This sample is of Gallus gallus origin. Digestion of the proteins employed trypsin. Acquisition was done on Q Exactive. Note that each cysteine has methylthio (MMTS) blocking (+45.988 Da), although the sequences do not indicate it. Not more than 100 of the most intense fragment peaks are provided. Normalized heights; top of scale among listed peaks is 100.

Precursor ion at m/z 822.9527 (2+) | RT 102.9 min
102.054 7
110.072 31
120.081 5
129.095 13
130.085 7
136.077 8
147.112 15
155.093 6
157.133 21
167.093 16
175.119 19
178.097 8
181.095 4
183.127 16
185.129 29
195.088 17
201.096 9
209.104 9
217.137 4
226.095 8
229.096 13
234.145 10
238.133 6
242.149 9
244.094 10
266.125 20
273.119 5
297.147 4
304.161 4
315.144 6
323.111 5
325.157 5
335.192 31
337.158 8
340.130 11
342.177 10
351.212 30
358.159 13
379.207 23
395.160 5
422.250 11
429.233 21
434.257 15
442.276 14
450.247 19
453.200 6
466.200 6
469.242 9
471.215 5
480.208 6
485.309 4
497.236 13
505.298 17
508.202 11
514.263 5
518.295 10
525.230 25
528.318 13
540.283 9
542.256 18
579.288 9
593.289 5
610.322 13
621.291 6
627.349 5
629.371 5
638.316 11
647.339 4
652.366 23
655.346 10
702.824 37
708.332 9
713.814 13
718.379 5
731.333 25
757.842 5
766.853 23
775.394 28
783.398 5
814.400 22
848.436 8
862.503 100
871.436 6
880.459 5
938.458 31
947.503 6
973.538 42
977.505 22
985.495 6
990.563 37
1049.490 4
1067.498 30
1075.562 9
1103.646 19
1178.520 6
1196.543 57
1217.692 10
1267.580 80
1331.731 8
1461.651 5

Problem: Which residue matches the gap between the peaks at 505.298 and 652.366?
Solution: Gap 147.068: phenylalanine (F), residue mass 147.068.

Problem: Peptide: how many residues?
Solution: Residues: 15.

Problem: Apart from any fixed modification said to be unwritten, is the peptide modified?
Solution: No.

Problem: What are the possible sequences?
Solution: LAENNIQPIFAVTSK
Confidence in the match: 0.99

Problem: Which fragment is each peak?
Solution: 102.054 -> Imm-E, 120.081 -> Imm-F, 130.085 -> y1-NH3, 147.112 -> y1, 157.133 -> a2, 185.129 -> b2, 234.145 -> y2, 335.192 -> y3, 342.177 -> NNI internal, 434.257 -> y4, 505.298 -> y5, 514.263 -> a5, 525.230 -> b5-NH3, 528.318 -> PIFAV internal, 542.256 -> b5, 627.349 -> a6, 638.316 -> b6-NH3, 652.366 -> y6, 655.346 -> b6, 783.398 -> b7, 862.503 -> y8, 880.459 -> b8, 973.538 -> y9-NH3, 990.563 -> y9, 1103.646 -> y10, 1217.692 -> y11, 1331.731 -> y12
Probable co-eluting peptide: IAGHAEEYGAETLER (2+, m/z 823.39): 175.119 -> y1, 242.149 -> b3, 304.161 -> y2, 379.207 -> b4, 450.247 -> b5, 518.295 -> y4, 579.288 -> b6, 647.339 -> y5, 708.332 -> b7, 775.394 -> y7, 938.458 -> y8, 1067.498 -> y9, 1196.543 -> y10, 1267.580 -> y11, 1461.651 -> y13